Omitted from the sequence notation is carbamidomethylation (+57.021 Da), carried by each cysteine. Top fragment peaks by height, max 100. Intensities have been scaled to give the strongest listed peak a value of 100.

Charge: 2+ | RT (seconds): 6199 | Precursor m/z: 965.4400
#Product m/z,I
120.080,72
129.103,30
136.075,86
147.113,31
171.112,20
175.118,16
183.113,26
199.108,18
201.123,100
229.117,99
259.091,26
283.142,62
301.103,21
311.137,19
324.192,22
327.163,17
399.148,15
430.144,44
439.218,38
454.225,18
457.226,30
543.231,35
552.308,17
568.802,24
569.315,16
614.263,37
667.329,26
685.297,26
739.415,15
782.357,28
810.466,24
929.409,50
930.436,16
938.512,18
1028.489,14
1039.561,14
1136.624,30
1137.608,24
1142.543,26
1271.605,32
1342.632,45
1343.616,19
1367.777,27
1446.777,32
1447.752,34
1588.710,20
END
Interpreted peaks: y1 at 147.113, y4 at 552.308, y5 at 667.329, y6 at 782.357, y7 at 929.409, y8 at 1028.489, y9 at 1142.543, y11 at 1342.632, y13 at 1588.710, b2 at 229.117, b4 at 457.226, y1-H2O at 129.103, b3-H2O at 324.192, b4-H2O at 439.218, a2 at 201.123, imm(F) at 120.080, imm(Y) at 136.075
Candidate: EVLDMAENVFDDEYLK (very strong, 99%)
Formula: C85H128N18O31S
Monoisotopic mass: 1928.8714 Da
Precursor mass error: -3.1 ppm
Matched intensity: 50%
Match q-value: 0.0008
Residues whose order the peaks leave open: E1-V2, A6-E7, E13-L15

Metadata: Species: Rattus norvegicus. Sample details: material: neonatal cardiomyocyte and sympathetic neuron co-culture cells; treatment: co-culture with sympathetic stellate neurons. Enzyme: trypsin. Mass spectrometer: Q Exactive.